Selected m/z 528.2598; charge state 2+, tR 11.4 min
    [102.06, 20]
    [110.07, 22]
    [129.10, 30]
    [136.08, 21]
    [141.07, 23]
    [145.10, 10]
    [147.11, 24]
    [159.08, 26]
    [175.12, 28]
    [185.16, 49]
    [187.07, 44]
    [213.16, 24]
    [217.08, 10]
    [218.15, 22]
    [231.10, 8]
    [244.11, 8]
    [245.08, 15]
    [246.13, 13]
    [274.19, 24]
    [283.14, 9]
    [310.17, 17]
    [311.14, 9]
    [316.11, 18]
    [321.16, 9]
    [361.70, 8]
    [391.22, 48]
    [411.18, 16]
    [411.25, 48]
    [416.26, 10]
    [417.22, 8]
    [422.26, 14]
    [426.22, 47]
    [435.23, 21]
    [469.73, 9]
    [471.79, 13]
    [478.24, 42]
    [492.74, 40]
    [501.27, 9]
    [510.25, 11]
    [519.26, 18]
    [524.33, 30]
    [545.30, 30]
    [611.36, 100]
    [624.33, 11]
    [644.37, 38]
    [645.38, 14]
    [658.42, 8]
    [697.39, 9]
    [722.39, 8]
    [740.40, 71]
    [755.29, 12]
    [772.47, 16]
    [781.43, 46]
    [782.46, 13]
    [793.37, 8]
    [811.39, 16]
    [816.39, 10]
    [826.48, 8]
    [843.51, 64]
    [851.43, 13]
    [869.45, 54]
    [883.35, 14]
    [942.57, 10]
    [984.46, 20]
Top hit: ADEESLHVR (99%)
Chemical formula: C43H70N14O17 | Calculated mass: 1054.5043 Da | Intensity explained: 45% | Cleavages seen: 8 of 8 | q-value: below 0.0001 | Measured neutral mass: 1054.505 Da | Order not fixed by the main ion series: none
Annotated peaks: 611.36 y5, 740.40 y6, 869.45 y7, 411.25 y3, 426.22 y7-H2O(2+), 187.07 b2, 492.74 y8(2+), 524.33 y4, 175.12 y1, 159.08 a2, 274.19 y2, 110.07 imm H, 435.23 y7(2+), 102.06 imm E, 519.26 precursor-H2O(2+), 316.11 b3, 245.08 int(DE), 851.43 y7-H2O, 217.08 int(ES), 361.70 y6-H2O(2+), 722.39 y6-H2O
Probable second peptide in the scan: IVANGVNKLK, charge 2, m/z 528.33; its peaks: 147.11 y1, 213.16 b2, 658.42 y6, 772.47 y7, 843.51 y8, 942.57 y9

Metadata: Species in the dataset: Cellulophaga lytica and Pseudosulfitobacter pseudonitzschiae. The sample: material: cells from agar colonies; medium: RMAR agar (1.2% agar). Enzyme: trypsin. The measurements used Orbitrap Exploris 480 as the mass spectrometer and HCD for fragmentation.